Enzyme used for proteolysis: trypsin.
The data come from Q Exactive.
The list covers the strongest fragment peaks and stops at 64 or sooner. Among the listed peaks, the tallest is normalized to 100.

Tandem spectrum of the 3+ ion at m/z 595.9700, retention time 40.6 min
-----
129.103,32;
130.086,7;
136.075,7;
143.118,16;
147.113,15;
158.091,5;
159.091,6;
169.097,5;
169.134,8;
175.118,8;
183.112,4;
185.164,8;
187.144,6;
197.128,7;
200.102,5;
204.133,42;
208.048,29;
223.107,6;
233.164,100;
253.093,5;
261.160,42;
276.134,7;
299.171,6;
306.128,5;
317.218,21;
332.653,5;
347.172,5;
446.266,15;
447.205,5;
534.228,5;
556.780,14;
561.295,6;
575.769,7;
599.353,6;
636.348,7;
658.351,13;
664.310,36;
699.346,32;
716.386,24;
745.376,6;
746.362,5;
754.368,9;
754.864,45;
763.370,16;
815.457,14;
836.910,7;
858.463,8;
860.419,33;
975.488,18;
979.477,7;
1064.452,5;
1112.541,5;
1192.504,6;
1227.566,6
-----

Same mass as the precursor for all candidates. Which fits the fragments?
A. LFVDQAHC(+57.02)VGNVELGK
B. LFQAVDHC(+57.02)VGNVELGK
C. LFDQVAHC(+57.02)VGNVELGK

Selected: B, LFQAVDHC(+57.02)VGNVELGK.

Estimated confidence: secure
Interpreted peaks:
a2	233.16
y14-NH3(2+)	754.86
y2	204.13
b2	261.16
y13(2+)	699.35
y1-H2O	129.10
y7	716.39
y3	317.22
y9	975.49
y14(2+)	763.37
y1	147.11
y4	446.27
y8	815.46
y10(2+)	556.78
y14-H2O(2+)	754.37
y1-NH3	130.09
y15(2+)	836.91
FQ internal	276.13
y11	1227.57
QAV internal	299.17
DH internal	253.09
y10	1112.54
QA internal	200.10
FQA internal	347.17